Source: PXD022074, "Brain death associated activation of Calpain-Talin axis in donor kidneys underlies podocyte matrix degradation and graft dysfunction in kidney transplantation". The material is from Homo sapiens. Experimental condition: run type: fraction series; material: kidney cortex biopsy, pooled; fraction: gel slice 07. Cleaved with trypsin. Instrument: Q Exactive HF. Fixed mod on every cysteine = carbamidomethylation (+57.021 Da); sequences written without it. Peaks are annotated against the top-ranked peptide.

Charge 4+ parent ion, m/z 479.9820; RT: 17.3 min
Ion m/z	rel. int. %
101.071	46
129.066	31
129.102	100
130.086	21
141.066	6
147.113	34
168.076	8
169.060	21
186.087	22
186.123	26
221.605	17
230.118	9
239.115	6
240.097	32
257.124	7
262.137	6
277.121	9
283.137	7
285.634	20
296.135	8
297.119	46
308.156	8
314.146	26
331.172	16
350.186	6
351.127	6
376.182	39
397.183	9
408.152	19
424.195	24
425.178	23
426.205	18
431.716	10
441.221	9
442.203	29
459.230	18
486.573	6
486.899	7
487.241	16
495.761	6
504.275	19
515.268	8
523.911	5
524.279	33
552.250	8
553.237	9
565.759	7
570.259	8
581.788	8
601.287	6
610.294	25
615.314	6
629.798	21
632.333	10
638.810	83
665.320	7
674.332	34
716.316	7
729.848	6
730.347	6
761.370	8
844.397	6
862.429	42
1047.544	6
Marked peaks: 101.071: a1, 129.066: int(AG), 129.102: y1-18, 130.086: y1-17, 147.113: y1, 168.076: b2-18, 169.060: b2-17, 186.087: b2, 186.123: int(GK), 257.124: int(QQ), 262.137: y2, 296.135: b3-18, 297.119: b3-17, 308.156: y6-17(2+), 314.146: b3, 376.182: y4, 424.195: b4-18, 425.178: b4-17, 426.205: y13(3+), 431.716: y8(2+), 442.203: b4, 495.761: y9(2+), 504.275: y5, 515.268: y10-18(2+), 524.279: y10(2+), 552.250: b5-18, 553.237: b5-17, 570.259: b5, 581.788: y11(2+), 601.287: y12-18(2+), 610.294: y12(2+), 615.314: y6-17, 629.798: y13-18(2+), 632.333: y6, 638.810: y13(2+), 665.320: y14-18(2+), 674.332: y14(2+), 729.848: y15-17(2+), 730.347: y15-17(2+) iso1, 761.370: y7, 862.429: y8, 1047.544: y10
Sequences that fit: {"QGQQQAGGDGKTEQKGGDK": 0.99}
Modifications: none | Chemical formula: C75H125N27O32 | Calculated mass: 1915.8984 Da | Error: +0.3 ppm | Source protein: Isoform 2 of Heterogeneous nuclear ribonucleoprotein U (HNRNPU, Q00839-2) | Position in protein: 205-223 | Species: Homo sapiens | Order taken from the database: Q1-G2